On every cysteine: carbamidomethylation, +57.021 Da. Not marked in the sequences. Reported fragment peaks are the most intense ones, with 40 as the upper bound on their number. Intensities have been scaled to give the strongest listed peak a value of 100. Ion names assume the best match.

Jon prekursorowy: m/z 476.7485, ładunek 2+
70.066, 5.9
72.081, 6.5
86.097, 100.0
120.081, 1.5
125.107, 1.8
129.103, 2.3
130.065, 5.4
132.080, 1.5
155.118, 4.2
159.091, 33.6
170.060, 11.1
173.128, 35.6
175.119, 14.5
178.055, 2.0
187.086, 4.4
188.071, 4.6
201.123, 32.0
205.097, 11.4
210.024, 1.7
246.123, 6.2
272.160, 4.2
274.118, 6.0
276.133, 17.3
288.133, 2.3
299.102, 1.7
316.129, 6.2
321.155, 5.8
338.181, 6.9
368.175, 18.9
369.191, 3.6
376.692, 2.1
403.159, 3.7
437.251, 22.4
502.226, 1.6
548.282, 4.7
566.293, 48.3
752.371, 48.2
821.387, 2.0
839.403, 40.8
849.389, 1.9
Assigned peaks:
* 175.119 = y1
* 338.181 = y2
* 437.251 = y3
* 566.293 = y4
* 752.371 = y5
* 376.692 = y5 2+
* 839.403 = y6
* 201.123 = b2
* 321.155 = y2-NH3
* 548.282 = y4-H2O
* 368.175 = y5-NH3 2+
* 821.387 = y6-H2O
* 369.191 = b3-H2O
* 173.128 = a2
* 246.123 = internal-SW-CO
* 274.118 = internal-SW
* 288.133 = internal-WE-CO
* 316.129 = internal-WE
* 403.159 = internal-SWE
* 502.226 = internal-SWEV
* 72.081 = Imm-V
* 86.097 = Imm-L/I
* 159.091 = Imm-W
Top hit: LSWEVYR (confidence 99%)
Modifications: none
Molecular formula: C45H65N11O12
Error: +1.1 ppm
Cleavages seen: 6 of 6
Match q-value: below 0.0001
From protein: Phosphomethylpyrimidine synthase (thiC, A0A9R0P6K7)
Protein's organism: Amycolatopsis mediterranei
Residues whose order the peaks leave open: none

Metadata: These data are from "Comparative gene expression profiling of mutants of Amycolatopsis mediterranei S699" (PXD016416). Organism(s): Amycolatopsis mediterranei S699. The sample was digested using trypsin. For these measurements the instrument was Q Exactive.